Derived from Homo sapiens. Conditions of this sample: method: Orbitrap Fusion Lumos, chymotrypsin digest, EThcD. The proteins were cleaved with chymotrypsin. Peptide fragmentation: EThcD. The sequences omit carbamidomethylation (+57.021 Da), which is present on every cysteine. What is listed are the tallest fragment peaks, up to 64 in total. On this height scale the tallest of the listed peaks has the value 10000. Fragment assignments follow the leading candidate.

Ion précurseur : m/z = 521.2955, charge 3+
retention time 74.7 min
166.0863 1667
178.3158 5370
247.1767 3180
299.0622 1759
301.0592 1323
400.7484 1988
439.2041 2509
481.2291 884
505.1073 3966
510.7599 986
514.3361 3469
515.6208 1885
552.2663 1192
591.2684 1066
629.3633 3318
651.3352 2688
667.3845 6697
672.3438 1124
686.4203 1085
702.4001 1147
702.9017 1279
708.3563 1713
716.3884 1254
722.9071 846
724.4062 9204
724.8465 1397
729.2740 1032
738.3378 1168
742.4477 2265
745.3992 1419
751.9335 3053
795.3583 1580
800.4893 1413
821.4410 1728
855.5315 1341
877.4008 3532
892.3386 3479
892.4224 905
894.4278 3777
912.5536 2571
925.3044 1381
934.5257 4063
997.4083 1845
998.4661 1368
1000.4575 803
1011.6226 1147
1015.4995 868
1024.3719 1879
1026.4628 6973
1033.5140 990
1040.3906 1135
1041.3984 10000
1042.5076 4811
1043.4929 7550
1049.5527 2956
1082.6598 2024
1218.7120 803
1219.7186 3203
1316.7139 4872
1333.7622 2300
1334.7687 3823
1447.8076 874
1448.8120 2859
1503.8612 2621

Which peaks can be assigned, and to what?
481.2291 z4; 552.2663 z5 +A; 651.3352 z6 +V; 708.3563 z7 +G; 821.4410 z8 +L; 934.5257 z9 +L; 1049.5527 z10 +D; 722.9071 z14^2+; 247.1767 c2 +TK; 514.3361 c5 +APV; 629.3633 c6 +D; 742.4477 c7 +L; 855.5315 c8 +L; 912.5536 c9 +G; 1011.6226 c10 +V; 1082.6598 c11 +A; 1219.7186 c12 +H; 1333.7622 c13 +N; 667.3845 c13^2+; 1447.8076 c14 +N; 724.4062 c14^2+; 1218.7120 c12-H; 515.6208 prec-NH3^3+

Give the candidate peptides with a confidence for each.
#1 TKAPVDLLGVAHNNL | 99%

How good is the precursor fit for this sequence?
The theoretical value, m/z 521.2947, yields a relative error of +1.5 ppm.

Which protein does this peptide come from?
Complement C4-A (C4A, P0C0L4), residues 1203 to 1217.